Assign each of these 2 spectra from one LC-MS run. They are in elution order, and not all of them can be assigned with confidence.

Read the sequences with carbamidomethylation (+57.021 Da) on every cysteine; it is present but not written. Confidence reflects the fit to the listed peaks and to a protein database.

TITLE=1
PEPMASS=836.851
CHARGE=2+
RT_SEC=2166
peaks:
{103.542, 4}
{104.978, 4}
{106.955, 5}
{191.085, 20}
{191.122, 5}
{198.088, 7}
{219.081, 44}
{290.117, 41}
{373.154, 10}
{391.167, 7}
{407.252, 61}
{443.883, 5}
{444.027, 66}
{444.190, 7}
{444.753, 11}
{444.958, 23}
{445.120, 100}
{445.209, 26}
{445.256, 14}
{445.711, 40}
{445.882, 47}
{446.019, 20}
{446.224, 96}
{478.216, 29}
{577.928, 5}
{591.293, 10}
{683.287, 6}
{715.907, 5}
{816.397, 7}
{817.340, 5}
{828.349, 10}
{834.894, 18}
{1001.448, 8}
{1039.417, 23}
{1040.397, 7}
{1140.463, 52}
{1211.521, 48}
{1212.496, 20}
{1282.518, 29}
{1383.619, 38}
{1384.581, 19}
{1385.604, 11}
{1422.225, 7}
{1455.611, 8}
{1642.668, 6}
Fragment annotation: y4 478.216, y5 +L 591.293, y8 +CCQ 1039.417, y9 +T 1140.463, y10 +A 1211.521, b2 +M[+15.9949]A 219.081, b3 +A 290.117, b4 +T 391.167, b12 1282.518, y12-H2O²⁺ 683.287, b4-H2O 373.154, b5-H2O 444.190, a2 191.085, precursor-NH3²⁺ 828.349
Assignment: M[+15.9949]AATAATCCQLSEDK 0.99
PTMs: oxidation on M1 | Explained intensity: 32% | Residues whose order the peaks leave open: M1-A2, C8-Q10, E13-K15

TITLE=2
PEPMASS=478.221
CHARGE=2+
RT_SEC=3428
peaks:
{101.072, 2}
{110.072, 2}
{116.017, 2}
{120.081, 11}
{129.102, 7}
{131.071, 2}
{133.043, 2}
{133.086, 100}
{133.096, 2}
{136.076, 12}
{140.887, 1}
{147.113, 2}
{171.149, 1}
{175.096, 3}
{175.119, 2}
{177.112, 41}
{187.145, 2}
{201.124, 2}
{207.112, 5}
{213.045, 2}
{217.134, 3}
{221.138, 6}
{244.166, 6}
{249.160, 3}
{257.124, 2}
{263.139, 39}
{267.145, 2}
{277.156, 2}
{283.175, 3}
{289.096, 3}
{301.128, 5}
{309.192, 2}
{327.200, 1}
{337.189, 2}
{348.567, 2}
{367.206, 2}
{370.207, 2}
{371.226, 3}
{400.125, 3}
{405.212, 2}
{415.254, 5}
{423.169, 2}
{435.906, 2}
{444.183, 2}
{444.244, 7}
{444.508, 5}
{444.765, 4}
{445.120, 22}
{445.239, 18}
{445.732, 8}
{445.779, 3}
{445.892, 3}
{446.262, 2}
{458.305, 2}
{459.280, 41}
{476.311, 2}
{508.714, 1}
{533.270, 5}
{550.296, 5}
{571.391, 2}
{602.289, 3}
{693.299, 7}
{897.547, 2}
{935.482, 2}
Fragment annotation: nothing assigned
Assignment: unknown

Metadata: Sample: Homo sapiens. Global proteomics of tracheal aspirate and plasma from intubated extremely premature infants with lung injury, to find the composition and origin of lung fluid proteins and candidate biomarkers of later respiratory outcome. This deposit contains tracheal aspirate and plasma runs from different infants. Recorded for this sample: material: tracheal aspirate; clinical group: intubated premature infant with lung injury. Protein digestion was performed with trypsin. Fragmentation: HCD; instrument: Q Exactive.